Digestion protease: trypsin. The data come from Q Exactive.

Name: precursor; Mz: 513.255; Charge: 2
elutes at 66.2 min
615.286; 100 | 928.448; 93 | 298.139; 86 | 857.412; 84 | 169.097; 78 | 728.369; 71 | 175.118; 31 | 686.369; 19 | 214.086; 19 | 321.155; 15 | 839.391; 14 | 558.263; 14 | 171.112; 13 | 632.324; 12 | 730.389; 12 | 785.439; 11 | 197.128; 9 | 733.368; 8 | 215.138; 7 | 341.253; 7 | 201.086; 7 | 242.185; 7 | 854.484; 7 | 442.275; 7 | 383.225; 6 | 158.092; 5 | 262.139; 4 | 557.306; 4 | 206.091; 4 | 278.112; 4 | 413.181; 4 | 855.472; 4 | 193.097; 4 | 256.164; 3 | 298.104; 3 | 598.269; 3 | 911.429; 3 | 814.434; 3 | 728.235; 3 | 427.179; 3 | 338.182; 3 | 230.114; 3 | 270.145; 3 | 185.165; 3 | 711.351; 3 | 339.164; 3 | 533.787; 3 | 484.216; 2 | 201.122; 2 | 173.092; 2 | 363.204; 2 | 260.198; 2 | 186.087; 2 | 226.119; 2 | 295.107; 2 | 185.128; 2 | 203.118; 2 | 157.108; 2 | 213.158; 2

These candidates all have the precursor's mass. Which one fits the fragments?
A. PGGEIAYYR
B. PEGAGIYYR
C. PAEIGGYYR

The answer is C. Matches among the b and y ions: 3 for A, 3 for B and 9 for C.

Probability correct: 99%
Peaks accounted for:
157.108,y1-H2O
158.092,y1-NH3
169.097,b2
171.112,internal-IG
173.092,internal-AE-CO
175.118,y1
201.086,internal-AE
270.145,a3
278.112,internal-GGY
298.139,b3
321.155,y2-NH3
338.182,y2
484.216,y3-NH3
558.263,y4
615.286,y5
728.369,y6
857.412,y7
911.429,y8-NH3
928.448,y8